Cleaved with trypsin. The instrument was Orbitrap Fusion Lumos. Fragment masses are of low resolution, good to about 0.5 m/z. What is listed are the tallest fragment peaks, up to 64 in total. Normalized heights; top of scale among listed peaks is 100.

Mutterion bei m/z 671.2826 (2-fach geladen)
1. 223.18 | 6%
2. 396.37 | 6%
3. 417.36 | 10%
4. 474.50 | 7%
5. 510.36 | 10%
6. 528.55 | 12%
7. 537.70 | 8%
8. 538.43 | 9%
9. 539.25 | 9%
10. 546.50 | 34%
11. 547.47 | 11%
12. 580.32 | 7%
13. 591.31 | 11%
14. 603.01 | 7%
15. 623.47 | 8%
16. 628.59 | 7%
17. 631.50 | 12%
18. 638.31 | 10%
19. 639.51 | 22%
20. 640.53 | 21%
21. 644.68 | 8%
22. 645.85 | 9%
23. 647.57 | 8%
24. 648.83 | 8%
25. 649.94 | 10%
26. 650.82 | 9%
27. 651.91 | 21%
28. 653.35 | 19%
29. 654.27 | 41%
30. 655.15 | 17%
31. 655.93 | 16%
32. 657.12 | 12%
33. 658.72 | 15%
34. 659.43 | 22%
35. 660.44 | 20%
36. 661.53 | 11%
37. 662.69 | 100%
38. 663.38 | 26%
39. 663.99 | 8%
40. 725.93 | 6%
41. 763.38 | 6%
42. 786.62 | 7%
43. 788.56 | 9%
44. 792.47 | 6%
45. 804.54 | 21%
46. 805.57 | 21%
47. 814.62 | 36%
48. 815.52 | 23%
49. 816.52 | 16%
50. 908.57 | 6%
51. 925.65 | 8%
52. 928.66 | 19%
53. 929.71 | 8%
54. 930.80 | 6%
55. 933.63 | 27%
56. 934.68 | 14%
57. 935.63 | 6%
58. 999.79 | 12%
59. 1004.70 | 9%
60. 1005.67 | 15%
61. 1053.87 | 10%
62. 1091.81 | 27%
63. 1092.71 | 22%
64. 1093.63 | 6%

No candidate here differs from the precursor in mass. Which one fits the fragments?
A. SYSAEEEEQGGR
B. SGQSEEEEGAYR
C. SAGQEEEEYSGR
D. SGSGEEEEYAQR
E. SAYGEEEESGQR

Option A: SYSAEEEEQGGR.

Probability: 99%
What each peak is: 223.18 -> a2, 417.36 -> y4, 510.36 -> a5, 538.43 -> b5, 546.50 -> y5, 547.47 -> y5 isotope, 662.69 -> parent-H2O^2, 786.62 -> y7-H2O, 804.54 -> y7, 925.65 -> b8, 933.63 -> y8, 934.68 -> y8 isotope, 1004.70 -> y9, 1091.81 -> y10, 1092.71 -> y10 isotope